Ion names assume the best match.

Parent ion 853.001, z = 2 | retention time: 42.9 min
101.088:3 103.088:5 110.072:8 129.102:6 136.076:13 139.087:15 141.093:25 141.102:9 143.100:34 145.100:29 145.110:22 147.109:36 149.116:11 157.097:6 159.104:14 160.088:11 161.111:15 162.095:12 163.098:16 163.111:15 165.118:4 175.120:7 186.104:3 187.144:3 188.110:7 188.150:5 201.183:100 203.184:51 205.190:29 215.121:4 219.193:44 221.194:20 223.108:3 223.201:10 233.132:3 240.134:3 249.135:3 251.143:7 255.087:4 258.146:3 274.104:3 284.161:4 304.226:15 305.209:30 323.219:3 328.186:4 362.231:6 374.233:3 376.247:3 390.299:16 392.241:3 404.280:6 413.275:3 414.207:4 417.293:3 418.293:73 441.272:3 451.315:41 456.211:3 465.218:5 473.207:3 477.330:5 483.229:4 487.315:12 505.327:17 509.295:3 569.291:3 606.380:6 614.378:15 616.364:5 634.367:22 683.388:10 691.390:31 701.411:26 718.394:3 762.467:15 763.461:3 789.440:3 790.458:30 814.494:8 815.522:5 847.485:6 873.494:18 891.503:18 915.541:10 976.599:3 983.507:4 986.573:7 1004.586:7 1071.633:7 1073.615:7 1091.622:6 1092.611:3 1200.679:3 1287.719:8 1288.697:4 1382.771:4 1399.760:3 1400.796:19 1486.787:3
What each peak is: 451.315 = y1, 614.378 = y2, 701.411 = y3, 814.494 = y4, 915.541 = y5, 1071.633 = y7, 1200.679 = y8, 418.293 = b1, 505.327 = b2, 634.367 = b3, 691.390 = b4, 790.458 = b5, 891.503 = b6, 1004.586 = b7, 1091.622 = b8, 487.315 = b2-H2O, 616.364 = b3-H2O, 873.494 = b6-H2O, 986.573 = b7-H2O, 1073.615 = b8-H2O, 390.299 = a1, 477.330 = a2, 606.380 = a3, 762.467 = a5, 976.599 = a7, 240.134 = internal GVT-H2O, 258.146 = internal GVT, 274.104 = internal SEG, 136.076 = imm. Y, 305.209 = intact tag
Rank 1: (itraq8)-LSEGVTISYK(itraq8)
Certainty: confident
Other candidates: nothing close
PTMs: an iTRAQ 8-plex tag on the N-terminus and an iTRAQ 8-plex tag on K10; Formula: C63[13C]14H129N17[15N]2O23; Bond coverage: 9 of 9; Source protein: Integrin beta-1 (ITGB1, P05556); Protein positions: 389-398; Precursor neutral mass: 1703.987 Da; Order not shown by the fragments: none

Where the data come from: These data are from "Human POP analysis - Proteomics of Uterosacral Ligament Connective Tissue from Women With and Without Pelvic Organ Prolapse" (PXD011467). The sample derives from Homo sapiens. The sample: material: uterosacral ligament connective tissue. Proteolysis: trypsin. Measurements were performed with Q Exactive as the instrument.